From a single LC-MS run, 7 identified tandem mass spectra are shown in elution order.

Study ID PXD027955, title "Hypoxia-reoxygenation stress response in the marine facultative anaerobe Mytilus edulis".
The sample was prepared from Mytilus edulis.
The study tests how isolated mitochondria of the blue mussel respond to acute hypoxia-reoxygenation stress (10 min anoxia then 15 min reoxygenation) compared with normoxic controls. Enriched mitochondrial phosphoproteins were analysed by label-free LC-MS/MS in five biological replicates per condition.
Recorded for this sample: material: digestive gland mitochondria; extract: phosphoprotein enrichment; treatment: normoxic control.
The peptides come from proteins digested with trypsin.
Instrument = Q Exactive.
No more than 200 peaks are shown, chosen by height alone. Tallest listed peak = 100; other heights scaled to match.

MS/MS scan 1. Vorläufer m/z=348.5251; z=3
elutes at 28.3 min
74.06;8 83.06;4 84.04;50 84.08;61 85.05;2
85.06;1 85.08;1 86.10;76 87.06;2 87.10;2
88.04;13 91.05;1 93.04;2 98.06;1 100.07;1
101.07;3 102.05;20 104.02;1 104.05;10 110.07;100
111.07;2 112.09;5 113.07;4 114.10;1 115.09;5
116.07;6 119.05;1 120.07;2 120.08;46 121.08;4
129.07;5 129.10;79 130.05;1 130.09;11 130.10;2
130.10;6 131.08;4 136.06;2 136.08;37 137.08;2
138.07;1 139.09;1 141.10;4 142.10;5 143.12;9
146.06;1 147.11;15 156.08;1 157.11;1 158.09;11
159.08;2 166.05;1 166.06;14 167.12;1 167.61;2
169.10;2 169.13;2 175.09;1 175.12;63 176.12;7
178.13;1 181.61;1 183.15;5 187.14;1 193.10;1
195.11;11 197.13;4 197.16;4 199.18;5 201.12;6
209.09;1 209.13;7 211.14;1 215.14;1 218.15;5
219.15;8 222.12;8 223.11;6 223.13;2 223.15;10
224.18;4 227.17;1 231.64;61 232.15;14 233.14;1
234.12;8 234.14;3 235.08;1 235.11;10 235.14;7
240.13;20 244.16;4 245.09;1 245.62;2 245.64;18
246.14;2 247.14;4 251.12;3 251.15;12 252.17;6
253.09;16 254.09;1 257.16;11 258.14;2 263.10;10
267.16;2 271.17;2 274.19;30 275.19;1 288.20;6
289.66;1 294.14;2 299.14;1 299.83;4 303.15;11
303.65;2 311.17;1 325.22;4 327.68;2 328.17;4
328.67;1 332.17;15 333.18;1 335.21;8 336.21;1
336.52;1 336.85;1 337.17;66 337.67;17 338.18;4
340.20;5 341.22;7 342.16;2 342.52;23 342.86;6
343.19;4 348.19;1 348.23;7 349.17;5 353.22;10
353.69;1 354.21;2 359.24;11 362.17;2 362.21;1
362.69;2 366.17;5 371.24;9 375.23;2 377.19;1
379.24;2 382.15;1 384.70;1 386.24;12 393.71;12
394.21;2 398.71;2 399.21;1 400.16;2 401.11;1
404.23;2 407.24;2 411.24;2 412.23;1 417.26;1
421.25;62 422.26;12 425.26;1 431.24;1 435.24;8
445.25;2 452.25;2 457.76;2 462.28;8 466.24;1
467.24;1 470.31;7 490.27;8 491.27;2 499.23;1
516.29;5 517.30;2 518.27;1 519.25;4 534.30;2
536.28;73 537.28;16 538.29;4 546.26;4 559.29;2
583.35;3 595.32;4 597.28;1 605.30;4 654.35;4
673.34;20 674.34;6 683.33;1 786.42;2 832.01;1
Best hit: EKIHDFVR - near certain
Formula: C47H74N14O13; Theoretical neutral mass: 1042.5560 Da; Intensity explained: 60%
Assigned peaks: immonium H = 110.07, immonium L/I = 86.10, y_4 = 536.28, y_5²⁺ = 337.17, y_1 = 175.12, y_3 = 421.25, immonium K-NH3 = 84.08, immonium E-H2O = 84.04, immonium F = 120.08, y_2 = 274.19, precursor-H2O³⁺ = 342.52, y_5 = 673.34, b_2-H2O = 240.13, a_1 = 102.05, b_4-H2O²⁺ = 245.64, y_5²⁺ 13C = 337.67, int. HD = 253.09, y_4 13C = 537.28, immonium D = 88.04, y_6²⁺ = 393.71, int. IH = 251.15, y_3 13C = 422.26, y_1-NH3 = 158.09, y_2-NH3 = 257.16, b_5-H2O²⁺ = 303.15, int. DF-CO = 235.11, int. IH-CO = 223.15, b_3-H2O = 353.22, int. DF = 263.10, b_4-H2O = 490.27, int. FV-CO = 219.15, precursor-H2O³⁺ 13C = 342.86, y_5 13C = 674.34, immonium R-NH3 = 112.09, int. IHD = 366.17, y_5²⁺ 13C2 = 338.18, b_5-H2O = 605.30, y_5-H2O²⁺ = 328.17, int. FV = 247.14, y_4 13C2 = 538.29, immonium F 13C = 121.08, precursor-H2O³⁺ 13C2 = 343.19, y_4-NH3 = 519.25, b_2 = 258.14, immonium L/I 13C = 87.10, y_6²⁺ 13C = 394.21, immonium H 13C = 111.07, y_6 = 786.42, immonium E-H2O 13C = 85.05, b_4-H2O 13C = 491.27, b_5-H2O²⁺ 13C = 303.65, y_7²⁺ = 457.76, b_4-H2O²⁺ 13C = 246.14, int. HDF = 400.16, int. DFV = 362.17, int. KIH = 379.24, y_3-NH3 = 404.23, immonium K-NH3 13C = 85.08, y_1-H2O = 157.11, y_4-H2O = 518.27, int. HD 13C = 254.09, y_2 13C = 275.19, y_5-H2O²⁺ 13C = 328.67

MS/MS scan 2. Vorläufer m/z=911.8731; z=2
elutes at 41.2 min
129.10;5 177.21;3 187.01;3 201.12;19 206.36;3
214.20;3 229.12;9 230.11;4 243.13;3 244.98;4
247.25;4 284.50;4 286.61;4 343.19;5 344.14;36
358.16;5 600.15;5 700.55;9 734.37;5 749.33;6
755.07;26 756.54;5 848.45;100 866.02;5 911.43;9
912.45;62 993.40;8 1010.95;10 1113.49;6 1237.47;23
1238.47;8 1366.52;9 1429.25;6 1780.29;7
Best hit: VEDLEEDDEDEDKDK - very likely
Formula: C72H111N17O38; Theoretical neutral mass: 1821.7276 Da; Intensity explained: 30%
Assigned peaks: b_3 = 344.14, y_10 = 1237.47, a_2 = 201.12, b_2 = 229.12, y_11 = 1366.52, y_8 = 993.40, y_10 13C = 1238.47, y_6 = 749.33, int. EDL = 358.16, y_1-H2O = 129.10

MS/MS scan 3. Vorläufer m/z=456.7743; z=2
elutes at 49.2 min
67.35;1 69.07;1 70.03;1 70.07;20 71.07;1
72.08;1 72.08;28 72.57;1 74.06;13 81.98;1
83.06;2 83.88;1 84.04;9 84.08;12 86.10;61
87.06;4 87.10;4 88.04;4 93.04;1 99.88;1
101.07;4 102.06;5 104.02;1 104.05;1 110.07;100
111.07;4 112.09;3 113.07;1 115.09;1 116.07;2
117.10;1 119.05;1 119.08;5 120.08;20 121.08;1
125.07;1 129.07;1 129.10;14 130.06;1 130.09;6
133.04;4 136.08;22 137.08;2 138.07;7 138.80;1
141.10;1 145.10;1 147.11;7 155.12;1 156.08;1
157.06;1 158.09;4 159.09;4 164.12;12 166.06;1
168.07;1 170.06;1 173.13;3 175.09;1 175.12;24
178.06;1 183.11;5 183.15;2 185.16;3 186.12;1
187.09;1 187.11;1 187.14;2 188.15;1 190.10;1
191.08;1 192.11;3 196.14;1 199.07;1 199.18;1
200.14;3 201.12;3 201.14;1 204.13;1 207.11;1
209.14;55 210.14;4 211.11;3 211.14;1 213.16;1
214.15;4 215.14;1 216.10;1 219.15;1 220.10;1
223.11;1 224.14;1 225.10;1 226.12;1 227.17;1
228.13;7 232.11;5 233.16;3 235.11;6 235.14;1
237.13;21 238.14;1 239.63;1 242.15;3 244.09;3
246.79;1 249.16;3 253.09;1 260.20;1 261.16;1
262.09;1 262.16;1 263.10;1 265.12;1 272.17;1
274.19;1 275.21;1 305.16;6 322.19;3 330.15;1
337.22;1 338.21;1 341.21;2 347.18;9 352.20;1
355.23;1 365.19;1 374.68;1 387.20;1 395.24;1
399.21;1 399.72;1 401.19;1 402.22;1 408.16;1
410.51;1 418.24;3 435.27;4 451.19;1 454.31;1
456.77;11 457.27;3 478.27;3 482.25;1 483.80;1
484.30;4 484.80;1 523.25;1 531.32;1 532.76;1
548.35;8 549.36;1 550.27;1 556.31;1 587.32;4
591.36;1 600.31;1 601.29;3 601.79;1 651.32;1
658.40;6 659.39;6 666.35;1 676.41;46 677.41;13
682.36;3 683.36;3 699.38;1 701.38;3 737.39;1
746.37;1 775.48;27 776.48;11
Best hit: HVQILFR - near certain
Formula: C43H69N13O9; Theoretical neutral mass: 911.5341 Da; Intensity explained: 64%
Assigned peaks: immonium H = 110.07, immonium L/I = 86.10, a_2 = 209.14, y_5 = 676.41, immonium V = 72.08, y_6 = 775.48, y_1 = 175.12, b_2 = 237.13, immonium F = 120.08, y_5 13C = 677.41, precursor²⁺ = 456.77, y_6 13C = 776.48, immonium Q-NH3 = 84.04, b_3-H2O = 347.18, y_4 = 548.35, int. VQ = 228.13, y_2-NH3 = 305.16, y_5-NH3 = 659.39, y_3 = 435.27, immonium L/I 13C = 87.10, immonium H 13C = 111.07, a_2 13C = 210.14, immonium Q = 101.07, y_1-NH3 = 158.09, int. QI-CO = 214.15, y_3-NH3 = 418.24, int. QI = 242.15, y_2 = 322.19, precursor²⁺ 13C = 457.27, immonium R-NH3 = 112.09, b_4 = 478.27, int. VQ-CO = 200.14, int. LF-CO = 233.16, int. QIL = 355.23, b_3 = 365.19, b_2 13C = 238.14, b_5 = 591.36, y_4-NH3 = 531.32, y_4 13C = 549.36, immonium F 13C = 121.08, int. LF = 261.16, int. IL-CO = 199.18, a_2 13C2 = 211.14, int. VQ-CO 13C = 201.14, int. IL = 227.17

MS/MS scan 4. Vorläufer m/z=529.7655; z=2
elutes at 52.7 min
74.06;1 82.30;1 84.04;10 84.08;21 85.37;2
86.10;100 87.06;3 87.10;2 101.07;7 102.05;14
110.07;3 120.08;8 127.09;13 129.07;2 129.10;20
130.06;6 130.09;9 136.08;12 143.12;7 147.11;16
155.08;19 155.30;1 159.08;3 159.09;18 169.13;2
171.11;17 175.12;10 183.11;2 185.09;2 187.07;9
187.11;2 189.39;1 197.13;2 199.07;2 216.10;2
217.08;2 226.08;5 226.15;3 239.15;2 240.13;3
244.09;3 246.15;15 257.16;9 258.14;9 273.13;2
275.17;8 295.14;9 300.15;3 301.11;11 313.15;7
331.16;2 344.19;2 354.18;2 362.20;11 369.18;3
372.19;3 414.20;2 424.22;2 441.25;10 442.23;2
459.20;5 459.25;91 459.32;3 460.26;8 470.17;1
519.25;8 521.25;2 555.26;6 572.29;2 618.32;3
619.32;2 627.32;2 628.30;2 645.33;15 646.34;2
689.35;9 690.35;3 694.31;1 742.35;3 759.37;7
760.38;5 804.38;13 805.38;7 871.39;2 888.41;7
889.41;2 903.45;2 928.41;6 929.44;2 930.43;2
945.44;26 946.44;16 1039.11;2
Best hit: LGENWPSQK - near certain
Formula: C47H71N13O15; Theoretical neutral mass: 1057.5193 Da; Intensity explained: 73%
Assigned peaks: immonium L/I = 86.10, y_4 = 459.25, y_8 = 945.44, immonium K-NH3 = 84.08, y_1-H2O = 129.10, immonium W = 159.09, b_2 = 171.11, y_8 13C = 946.44, y_1 = 147.11, y_5 = 645.33, immonium E = 102.05, int. GEN = 301.11, y_3 = 362.20, y_4-H2O = 441.25, immonium E-H2O = 84.04, y_2-NH3 = 258.14, y_2-H2O = 257.16, int. PSQ-H2O = 295.14, y_1-NH3 = 130.09, int. GE = 187.07, y_4 13C = 460.26, y_2 = 275.17, y_7 = 888.41, a_2 = 143.12, y_6 = 759.37, immonium Q = 101.07, int. PSQ = 313.15, y_8-NH3 = 928.41, int. EN-H2O = 226.08, b_3 = 300.15, immonium N = 87.06, y_6-NH3 = 742.35, int. GE-CO = 159.08, int. EN = 244.09, y_7 13C = 889.41, b_4 = 414.20, int. SQ = 216.10, y_5 13C = 646.34, int. PS = 185.09, y_7-NH3 = 871.39, y_5-H2O = 627.32, y_5-NH3 = 628.30, y_3-H2O = 344.19, precursor-NH3²⁺ = 521.25, immonium L/I 13C = 87.10, y_4-NH3 = 442.23

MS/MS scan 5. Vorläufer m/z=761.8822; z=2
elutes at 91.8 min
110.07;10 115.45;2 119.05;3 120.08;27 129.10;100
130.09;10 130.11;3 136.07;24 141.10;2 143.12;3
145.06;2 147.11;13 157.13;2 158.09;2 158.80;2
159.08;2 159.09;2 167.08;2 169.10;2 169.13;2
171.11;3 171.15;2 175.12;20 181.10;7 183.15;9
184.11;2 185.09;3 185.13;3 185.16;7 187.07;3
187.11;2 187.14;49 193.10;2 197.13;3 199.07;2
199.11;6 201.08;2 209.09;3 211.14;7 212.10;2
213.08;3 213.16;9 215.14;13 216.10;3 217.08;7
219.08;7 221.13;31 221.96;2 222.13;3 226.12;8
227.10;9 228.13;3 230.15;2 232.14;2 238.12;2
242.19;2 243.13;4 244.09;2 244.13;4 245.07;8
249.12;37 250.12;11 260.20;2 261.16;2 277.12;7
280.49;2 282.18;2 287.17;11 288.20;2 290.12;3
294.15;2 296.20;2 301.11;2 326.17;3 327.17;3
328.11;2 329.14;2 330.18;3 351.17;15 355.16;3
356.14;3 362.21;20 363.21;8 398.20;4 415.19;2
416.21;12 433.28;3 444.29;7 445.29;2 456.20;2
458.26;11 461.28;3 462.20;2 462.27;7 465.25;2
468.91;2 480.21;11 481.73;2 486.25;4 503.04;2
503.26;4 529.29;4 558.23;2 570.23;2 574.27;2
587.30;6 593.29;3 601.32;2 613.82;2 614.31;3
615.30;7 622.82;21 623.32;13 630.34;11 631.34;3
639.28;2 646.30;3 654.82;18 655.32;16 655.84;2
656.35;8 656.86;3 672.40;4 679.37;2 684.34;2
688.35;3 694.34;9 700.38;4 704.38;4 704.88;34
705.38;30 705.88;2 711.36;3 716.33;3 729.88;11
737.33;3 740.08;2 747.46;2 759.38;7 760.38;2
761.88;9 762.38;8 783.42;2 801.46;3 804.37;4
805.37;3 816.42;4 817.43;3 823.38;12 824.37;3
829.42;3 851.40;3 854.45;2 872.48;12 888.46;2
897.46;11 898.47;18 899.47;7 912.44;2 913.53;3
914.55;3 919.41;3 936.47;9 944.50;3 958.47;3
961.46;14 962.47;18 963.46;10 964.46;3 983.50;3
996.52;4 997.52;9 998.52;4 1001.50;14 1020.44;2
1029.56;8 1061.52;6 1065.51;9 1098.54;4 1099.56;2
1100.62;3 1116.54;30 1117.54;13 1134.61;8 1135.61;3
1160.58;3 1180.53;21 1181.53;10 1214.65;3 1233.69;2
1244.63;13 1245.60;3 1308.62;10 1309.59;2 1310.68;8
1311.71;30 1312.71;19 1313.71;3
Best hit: TLKDELETIEGM(+15.99)K - very likely
Formula: C64H111N15O25S; Theoretical neutral mass: 1521.7596 Da; Intensity explained: 39%
Assigned peaks: y_1-H2O = 129.10, a_2 = 187.14, y_10-CH4SO = 1116.54, y_10 = 1180.53, y_11-CH4SO²⁺ = 622.82, y_11²⁺ = 654.82, y_11²⁺ 13C = 655.32, y_3 = 351.17, y_11-CH4SO²⁺ 13C = 623.32, b_2 = 215.14, y_1 = 147.11, y_10-CH4SO 13C = 1117.54, y_11-CH4SO = 1244.63, y_7 = 823.38, y_4-CH4SO = 416.21, y_6-CH4SO = 630.34, y_4 = 480.21, b_4 = 458.26, precursor-CH4SO²⁺ = 729.88, y_3-CH4SO = 287.17, y_11 = 1308.62, y_10 13C = 1181.53, y_1-NH3 = 130.09, precursor²⁺ = 761.88, y_8 = 936.47, y_9 = 1065.51, y_6 = 694.34, precursor²⁺ 13C = 762.38, y_7-CH4SO = 759.38, y_2-NH3 = 277.12, b_5 = 587.30, int. LKDE = 486.25, b_6 = 700.38, y_5-CH4SO = 529.29, b_2-H2O = 197.13, y_12²⁺ = 711.36, y_5 = 593.29, b_7 = 829.42, y_11-NH3²⁺ = 646.30, y_1-H2O 13C = 130.11, y_6-CH4SO 13C = 631.34, y_4-H2O = 462.20, y_2 = 294.15, y_2-CH4SO = 230.15

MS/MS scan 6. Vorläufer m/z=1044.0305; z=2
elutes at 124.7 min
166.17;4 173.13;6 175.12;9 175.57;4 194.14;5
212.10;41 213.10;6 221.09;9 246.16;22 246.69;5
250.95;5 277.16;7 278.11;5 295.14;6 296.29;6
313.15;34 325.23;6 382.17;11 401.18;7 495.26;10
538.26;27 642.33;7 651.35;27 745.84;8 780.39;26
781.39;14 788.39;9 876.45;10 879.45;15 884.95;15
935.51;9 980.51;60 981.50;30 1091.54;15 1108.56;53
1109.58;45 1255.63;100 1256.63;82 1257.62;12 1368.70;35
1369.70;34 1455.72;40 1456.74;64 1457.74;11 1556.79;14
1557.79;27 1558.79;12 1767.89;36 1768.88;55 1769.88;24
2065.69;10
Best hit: YGVPNTSLFQTVELYEAR - near certain
Formula: C95H143N23O30; Theoretical neutral mass: 2086.0371 Da; Intensity explained: 66%
Assigned peaks: y_10 = 1255.63, y_10 13C = 1256.63, y_8 = 980.51, y_9 = 1108.56, y_9 13C = 1109.58, int. PN = 212.10, y_15 = 1767.89, y_11 = 1368.70, int. PNT = 313.15, y_11 13C = 1369.70, y_8 13C = 981.50, y_4 = 538.26, y_5 = 651.35, y_6 = 780.39, y_2 = 246.16, y_9-NH3 = 1091.54, y_7 = 879.45, y_13 = 1556.79, y_6 13C = 781.39, y_1 = 175.12, b_2 = 221.09, int. LY = 277.16, int. PNT-H2O = 295.14, int. PN 13C = 213.10

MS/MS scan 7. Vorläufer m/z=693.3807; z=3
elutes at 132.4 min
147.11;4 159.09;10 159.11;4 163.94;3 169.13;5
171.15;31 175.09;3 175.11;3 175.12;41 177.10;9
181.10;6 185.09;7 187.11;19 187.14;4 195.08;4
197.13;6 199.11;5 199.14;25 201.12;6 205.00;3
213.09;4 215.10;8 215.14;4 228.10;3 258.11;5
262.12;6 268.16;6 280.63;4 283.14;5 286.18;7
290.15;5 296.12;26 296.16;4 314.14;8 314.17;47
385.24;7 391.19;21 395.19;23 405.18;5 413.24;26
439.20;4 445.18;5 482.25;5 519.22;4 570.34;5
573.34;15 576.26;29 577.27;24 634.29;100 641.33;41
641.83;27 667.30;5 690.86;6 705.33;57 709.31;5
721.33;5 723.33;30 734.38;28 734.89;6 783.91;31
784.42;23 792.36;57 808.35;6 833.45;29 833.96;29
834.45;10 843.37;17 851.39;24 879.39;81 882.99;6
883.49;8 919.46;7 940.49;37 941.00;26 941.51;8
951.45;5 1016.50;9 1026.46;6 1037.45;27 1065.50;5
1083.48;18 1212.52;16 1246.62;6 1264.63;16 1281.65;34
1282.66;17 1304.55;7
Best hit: VVDVVVSVPTFFTDIERR - near certain
Formula: C95H152N24O28; Theoretical neutral mass: 2077.1208 Da; Intensity explained: 42%
Assigned peaks: b_3 = 314.17, y_10²⁺ = 641.33, y_1 = 175.12, y_16²⁺ = 940.49, y_10 = 1281.65, a_2 = 171.15, y_13²⁺ = 783.91, y_14²⁺ = 833.45, y_14²⁺ 13C = 833.96, y_12²⁺ = 734.38, y_10²⁺ 13C = 641.83, b_4 = 413.24, y_16²⁺ 13C = 941.00, b_2 = 199.14, y_13²⁺ 13C = 784.42, y_10 13C = 1282.66, y_10-NH3 = 1264.63, y_4 = 573.34, y_15²⁺ 13C = 883.49, y_7-NH3 = 919.46, a_4 = 385.24, a_3 = 286.18, y_11²⁺ = 690.86, y_12²⁺ 13C = 734.89, y_15²⁺ = 882.99, int. PTFFTD = 709.31, b_3-H2O = 296.16